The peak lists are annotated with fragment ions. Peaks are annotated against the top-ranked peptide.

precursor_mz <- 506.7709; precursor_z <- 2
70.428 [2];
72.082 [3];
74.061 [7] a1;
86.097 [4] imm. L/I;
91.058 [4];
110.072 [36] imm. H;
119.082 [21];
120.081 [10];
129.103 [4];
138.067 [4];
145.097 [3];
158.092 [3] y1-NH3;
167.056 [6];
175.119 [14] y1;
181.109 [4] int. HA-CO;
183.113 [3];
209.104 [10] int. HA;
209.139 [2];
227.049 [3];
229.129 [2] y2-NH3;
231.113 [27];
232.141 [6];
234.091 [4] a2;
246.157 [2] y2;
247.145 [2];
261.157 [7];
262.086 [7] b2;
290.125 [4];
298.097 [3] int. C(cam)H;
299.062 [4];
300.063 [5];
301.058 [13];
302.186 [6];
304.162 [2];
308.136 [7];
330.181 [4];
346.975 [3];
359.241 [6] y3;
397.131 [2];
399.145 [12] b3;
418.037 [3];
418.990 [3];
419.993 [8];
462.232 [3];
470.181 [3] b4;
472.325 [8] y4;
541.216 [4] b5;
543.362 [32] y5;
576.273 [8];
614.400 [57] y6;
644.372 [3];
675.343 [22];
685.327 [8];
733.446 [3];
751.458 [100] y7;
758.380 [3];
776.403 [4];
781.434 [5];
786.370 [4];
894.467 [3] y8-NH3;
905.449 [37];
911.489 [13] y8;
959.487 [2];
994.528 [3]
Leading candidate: TC(cam)HAAIIAR [confident]
Modified residues: carbamidomethylation on C2; Backbone bonds with an ion: 8 of 8; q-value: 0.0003; Observed mass: 1011.527 Da; Order not fixed by the main ion series: none

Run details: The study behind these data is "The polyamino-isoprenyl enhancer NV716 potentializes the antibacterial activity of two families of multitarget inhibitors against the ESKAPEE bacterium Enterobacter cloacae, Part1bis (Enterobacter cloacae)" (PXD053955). Taxonomy: Enterobacter cloacae. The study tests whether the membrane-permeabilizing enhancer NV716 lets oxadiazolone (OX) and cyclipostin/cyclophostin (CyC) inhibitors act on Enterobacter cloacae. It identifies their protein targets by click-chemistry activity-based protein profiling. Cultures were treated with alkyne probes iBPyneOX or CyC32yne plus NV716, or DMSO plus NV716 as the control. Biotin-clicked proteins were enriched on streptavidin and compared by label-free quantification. The sample: strain: ATCC 23355; material: cell lysate; extract: streptavidin enrichment of click-labelled proteins. Proteins were cut into peptides with trypsin. Spectrometer: Q Exactive Plus. Multiply charged fragments may be listed at their singly charged m/z, since the data were charge-deconvoluted.